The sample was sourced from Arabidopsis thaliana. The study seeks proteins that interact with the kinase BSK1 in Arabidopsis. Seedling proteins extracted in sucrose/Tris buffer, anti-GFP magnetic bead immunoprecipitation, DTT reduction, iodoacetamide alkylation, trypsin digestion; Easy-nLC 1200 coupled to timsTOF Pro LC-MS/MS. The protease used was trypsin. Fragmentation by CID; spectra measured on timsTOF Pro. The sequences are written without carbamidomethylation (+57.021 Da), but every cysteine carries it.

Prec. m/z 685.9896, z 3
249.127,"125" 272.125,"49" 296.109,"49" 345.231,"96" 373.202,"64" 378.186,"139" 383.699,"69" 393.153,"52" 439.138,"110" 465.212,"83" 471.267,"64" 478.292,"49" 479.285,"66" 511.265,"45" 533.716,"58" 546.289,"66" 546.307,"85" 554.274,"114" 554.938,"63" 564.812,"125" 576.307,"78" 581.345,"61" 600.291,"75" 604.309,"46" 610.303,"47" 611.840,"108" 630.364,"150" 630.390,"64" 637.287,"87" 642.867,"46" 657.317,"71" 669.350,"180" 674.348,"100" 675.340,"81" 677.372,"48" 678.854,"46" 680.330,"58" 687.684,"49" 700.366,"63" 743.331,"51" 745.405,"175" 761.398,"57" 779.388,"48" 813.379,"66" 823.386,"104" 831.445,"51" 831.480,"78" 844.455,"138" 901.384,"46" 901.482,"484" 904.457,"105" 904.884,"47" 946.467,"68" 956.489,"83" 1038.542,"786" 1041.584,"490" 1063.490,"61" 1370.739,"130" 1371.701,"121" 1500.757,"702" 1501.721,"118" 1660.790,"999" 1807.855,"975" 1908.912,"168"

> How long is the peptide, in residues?
It contains 18 residues.

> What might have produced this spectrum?
FTFCYDALHGVAGAYAHR, probability 99%

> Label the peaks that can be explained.
249.127 -> b_2, 378.186 -> b_3-18, 439.138 -> CYD internal, 511.265 -> y_10-17^2, 546.289 -> y_4, 611.840 -> y_12^2, 657.317 -> y_6-17, 669.350 -> y_13^2, 674.348 -> y_6, 844.455 -> y_8, 901.482 -> y_9, 1038.542 -> y_10, 1500.757 -> y_14, 1660.790 -> y_15, 1807.855 -> y_16, 1908.912 -> y_17

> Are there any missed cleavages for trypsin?
No missed cleavages.

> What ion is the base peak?
The peak at m/z 1660.790 is y_15: the last 15 residues (CYDALHGVAGAYAHR), charge 1+.

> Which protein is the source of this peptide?
Probable phosphoglucomutase, cytoplasmic 1 (At1g23190, O49299), residues 222 to 239; it is shared, with other genes numbering 8.

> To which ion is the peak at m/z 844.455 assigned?
For m/z 844.455, the assignment is y_8: the last 8 residues (VAGAYAHR), charge 1+.